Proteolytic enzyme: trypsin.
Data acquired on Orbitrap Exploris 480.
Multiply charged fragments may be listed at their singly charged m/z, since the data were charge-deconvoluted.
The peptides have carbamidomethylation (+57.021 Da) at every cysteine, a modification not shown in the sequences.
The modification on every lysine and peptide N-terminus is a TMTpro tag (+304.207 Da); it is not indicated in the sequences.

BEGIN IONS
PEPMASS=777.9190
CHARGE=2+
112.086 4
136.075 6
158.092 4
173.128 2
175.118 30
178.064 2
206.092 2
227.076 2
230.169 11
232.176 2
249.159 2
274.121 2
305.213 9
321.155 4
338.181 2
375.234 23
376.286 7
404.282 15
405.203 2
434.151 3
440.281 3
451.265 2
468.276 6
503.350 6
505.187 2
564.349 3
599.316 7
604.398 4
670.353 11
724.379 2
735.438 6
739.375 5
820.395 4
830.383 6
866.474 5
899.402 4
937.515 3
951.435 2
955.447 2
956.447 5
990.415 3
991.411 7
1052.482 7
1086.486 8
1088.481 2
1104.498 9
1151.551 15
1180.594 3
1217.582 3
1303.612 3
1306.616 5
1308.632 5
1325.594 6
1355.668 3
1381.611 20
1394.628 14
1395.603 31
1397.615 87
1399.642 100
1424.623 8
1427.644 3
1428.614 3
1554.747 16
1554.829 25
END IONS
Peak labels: 112.086 is Imm-R-NH3, 158.092 is y1-NH3, 175.118 is y1, 305.213 is intact tag, 375.234 is y3, 376.286 is a1, 404.282 is b1, 503.350 is b2, 604.398 is b3, 735.438 is b4, 820.395 is y8, 866.474 is b5, 937.515 is b6, 951.435 is y9, 1052.482 is y10, 1151.551 is y11, 1180.594 is b9, 1554.829 is precursor
Candidate: VVTMMAGADSIR (0.99)
Modified residues: only the fixed ones
Precursor neutral mass: 1553.823 Da
Stretches of unproven order: G7-D9, S10-I11